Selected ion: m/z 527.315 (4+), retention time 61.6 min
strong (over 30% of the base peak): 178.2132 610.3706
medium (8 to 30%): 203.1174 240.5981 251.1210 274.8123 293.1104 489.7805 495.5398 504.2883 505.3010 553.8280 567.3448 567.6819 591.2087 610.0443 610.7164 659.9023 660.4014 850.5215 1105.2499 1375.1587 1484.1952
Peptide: FMKPGKVVLVLAGRYSGRK, strong
PTMs: none | Calculated mass: 2105.2296 Da | Bond coverage: 6 of 18 | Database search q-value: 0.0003 | Protein match: Large ribosomal subunit protein eL27 (RPL27, P61353)
Fragment annotation: y11²⁺ 610.3706 | y12²⁺ 13C 660.4014 | y12²⁺ 659.9023 | y16³⁺ 13C 567.6819 | y10²⁺ 553.8280 | y16³⁺ 567.3448 | y16²⁺ 850.5215 | a2 251.1210 | y9²⁺ 504.2883 | y17³⁺ 610.0443

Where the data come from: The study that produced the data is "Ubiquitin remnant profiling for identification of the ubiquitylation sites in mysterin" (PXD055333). The specimen is from Homo sapiens. The sample: strain: HEK293T; material: cells; genotype: mysterin RING finger and RZ finger mutant (H4014N/H4509A) overexpression; extract: K-ε-GG ubiquitin remnant peptide enrichment. Proteins were digested with trypsin. Acquisition details: instrument Orbitrap Fusion Lumos, fragmentation HCD.